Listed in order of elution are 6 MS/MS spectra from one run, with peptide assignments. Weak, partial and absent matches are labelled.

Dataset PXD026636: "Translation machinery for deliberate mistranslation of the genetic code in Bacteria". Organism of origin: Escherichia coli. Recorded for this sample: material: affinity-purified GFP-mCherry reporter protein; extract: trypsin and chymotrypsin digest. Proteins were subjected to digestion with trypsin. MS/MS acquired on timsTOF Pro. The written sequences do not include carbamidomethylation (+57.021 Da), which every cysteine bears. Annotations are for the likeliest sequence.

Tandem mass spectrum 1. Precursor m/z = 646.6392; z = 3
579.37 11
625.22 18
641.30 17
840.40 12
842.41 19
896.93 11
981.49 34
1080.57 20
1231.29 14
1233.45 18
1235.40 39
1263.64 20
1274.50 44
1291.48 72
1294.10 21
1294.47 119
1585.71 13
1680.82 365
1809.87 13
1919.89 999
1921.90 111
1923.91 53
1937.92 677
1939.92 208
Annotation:
| m/z | ion |
|---|---|
| 579.37 | y4 |
| 981.49 | y8 |
| 1080.57 | y9 +V |
| 1680.82 | y14 |
| 1809.87 | y15 +E |
| 896.93 | y15-NH3++ |
| 1937.92 | precursor |
Hits: {"QEPDNHHVSAEDLYKR": "fair, 80%", "none of these": "speculative, 20%"}
Neutral mass: 1936.896 Da

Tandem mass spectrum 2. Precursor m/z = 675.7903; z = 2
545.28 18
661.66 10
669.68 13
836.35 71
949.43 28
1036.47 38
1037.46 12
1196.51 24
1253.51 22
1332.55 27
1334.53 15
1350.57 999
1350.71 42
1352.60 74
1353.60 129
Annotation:
| m/z | ion |
|---|---|
| 545.28 | y5 |
| 836.35 | y7 +CM |
| 949.43 | y8 +L |
| 1036.47 | y9 +S |
| 1196.51 | y10 +C |
| 1253.51 | y11 +G |
| 1350.57 | precursor |
Hits: {"PGCSLCMGNQAR": "good, 90%"}
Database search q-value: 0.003; Neutral mass: 1349.566 Da

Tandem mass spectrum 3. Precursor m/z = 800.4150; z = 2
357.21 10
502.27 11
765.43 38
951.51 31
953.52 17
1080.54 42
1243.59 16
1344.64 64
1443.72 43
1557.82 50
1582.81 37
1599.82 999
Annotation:
| m/z | ion |
|---|---|
| 765.43 | y6 |
| 951.51 | y7 +W |
| 1080.54 | y8 +E |
| 1243.59 | y9 +Y |
| 1344.64 | y10 +T |
| 1443.72 | y11 +V |
| 357.21 | b3 +(+43.01)-IVT |
| 502.27 | b4-H2O |
| 1599.82 | precursor |
Hits: {"(+43.01)-IVTYEWGEYLKR": "good, 90%"}
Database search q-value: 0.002; Neutral mass: 1598.815 Da

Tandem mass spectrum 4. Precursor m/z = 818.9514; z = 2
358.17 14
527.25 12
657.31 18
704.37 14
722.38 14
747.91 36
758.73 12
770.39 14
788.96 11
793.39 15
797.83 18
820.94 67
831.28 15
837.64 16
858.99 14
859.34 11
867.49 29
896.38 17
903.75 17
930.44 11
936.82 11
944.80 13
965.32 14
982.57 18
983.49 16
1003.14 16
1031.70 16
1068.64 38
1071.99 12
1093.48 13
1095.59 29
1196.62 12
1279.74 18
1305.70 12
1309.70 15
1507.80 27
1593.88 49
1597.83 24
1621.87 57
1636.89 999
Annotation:
| m/z | ion |
|---|---|
| 867.49 | y7 |
| 1095.59 | y9 +DI |
| 1279.74 | y11 +AL |
| 747.91 | y13++ +SQ |
| 358.17 | b3 +(+43.01)-VSQ |
| 657.31 | b6 +ALD |
| 770.39 | b7 +I |
Hits: {"(+43.01)-VSQALDILTYTNKK": "tentative, 40%", "none of these": "tentative, 60%"}
Neutral mass: 1635.888 Da

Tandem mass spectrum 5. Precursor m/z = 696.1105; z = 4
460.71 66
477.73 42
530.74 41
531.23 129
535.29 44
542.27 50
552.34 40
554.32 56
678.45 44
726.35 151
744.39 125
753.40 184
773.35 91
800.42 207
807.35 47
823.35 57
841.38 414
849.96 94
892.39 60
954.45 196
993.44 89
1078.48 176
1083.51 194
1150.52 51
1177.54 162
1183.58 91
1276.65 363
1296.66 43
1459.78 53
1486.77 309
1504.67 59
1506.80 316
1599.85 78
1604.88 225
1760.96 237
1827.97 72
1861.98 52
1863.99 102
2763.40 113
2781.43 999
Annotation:
| m/z | ion |
|---|---|
| 726.35 | y7 |
| 841.38 | y8 +D |
| 954.45 | y9 +L |
| 477.73 | y9++ |
| 1083.51 | y10 +E |
| 753.40 | y14++ |
| 1604.88 | y15 +V |
| 1760.96 | y17 +GV |
| 1861.98 | y18 +T |
| 531.23 | b5 |
| 773.35 | b7 +EL |
| 460.71 | b8++ +F |
| 1078.48 | b10 +TG |
| 1177.54 | b11 +V |
| 1276.65 | b12 +V |
| 1486.77 | b14 +PI |
| 1599.85 | b15 +L |
| 800.42 | b15++ |
| 849.96 | b16++ +V |
| 1827.97 | b17 +E |
| 744.39 | y14-H2O++ |
| 530.74 | b10-H2O++ |
| 2781.43 | precursor |
| 552.34 | internal PILVE |
Hits: {"M(+15.99)S(-18.01)KGEELFTGVVPILVELDGDVNGHK": "fair, 75%", "M(+15.99)SKGE(-18.01)ELFTGVVPILVELDGDVNGHK": "speculative, 5%", "none of these": "speculative, 20%"}
Neutral mass: 2780.413 Da

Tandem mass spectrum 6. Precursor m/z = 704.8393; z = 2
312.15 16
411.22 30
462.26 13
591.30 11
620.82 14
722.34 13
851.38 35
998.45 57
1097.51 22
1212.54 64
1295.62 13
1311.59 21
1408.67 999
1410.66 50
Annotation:
| m/z | ion |
|---|---|
| 462.26 | y4 |
| 591.30 | y5 +E |
| 722.34 | y6 +M |
| 851.38 | y7 +E |
| 998.45 | y8 +F |
| 1097.51 | y9 +V |
| 1212.54 | y10 +D |
| 1311.59 | y11 +V |
| 411.22 | b4 |
| 1408.67 | precursor |
Hits: {"PVDVFEMELSDK": "firm, 99%"}
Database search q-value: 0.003; Neutral mass: 1407.664 Da